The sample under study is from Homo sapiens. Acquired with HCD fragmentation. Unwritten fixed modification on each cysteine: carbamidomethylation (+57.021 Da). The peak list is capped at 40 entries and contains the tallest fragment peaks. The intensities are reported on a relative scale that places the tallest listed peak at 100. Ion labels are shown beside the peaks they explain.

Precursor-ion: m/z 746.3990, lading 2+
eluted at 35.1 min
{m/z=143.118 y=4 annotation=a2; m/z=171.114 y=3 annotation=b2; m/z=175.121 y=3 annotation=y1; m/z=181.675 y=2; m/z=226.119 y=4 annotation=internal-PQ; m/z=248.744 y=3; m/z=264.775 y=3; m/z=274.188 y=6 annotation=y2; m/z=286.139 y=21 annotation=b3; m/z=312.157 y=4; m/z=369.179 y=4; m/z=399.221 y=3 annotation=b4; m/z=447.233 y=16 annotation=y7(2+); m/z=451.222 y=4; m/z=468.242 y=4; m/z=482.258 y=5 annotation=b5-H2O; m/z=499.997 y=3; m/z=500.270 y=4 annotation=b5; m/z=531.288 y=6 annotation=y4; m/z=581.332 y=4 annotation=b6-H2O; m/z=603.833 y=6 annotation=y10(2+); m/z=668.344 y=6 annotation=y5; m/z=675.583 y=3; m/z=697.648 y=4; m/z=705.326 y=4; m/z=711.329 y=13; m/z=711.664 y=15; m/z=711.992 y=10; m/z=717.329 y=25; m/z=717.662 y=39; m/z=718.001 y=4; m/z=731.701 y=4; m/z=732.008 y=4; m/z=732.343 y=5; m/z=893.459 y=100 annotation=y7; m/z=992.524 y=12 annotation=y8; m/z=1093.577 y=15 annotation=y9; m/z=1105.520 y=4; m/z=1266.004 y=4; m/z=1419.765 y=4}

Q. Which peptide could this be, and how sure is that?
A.
#1 GLDLTVPQHQEVR 99%

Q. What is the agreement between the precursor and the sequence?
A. The theoretical value, m/z 746.3993, yields a relative error of -0.5 ppm.

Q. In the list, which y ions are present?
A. y1, y2, y4, y5, y7, y8, y9 and y10.

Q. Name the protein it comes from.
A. HCLS1-binding protein 3 (HS1BP3, Q53T59), residues 19 to 31.

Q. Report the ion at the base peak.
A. mz=893.459; ion=y7; description=the last 7 residues (PQHQEVR), charge 1+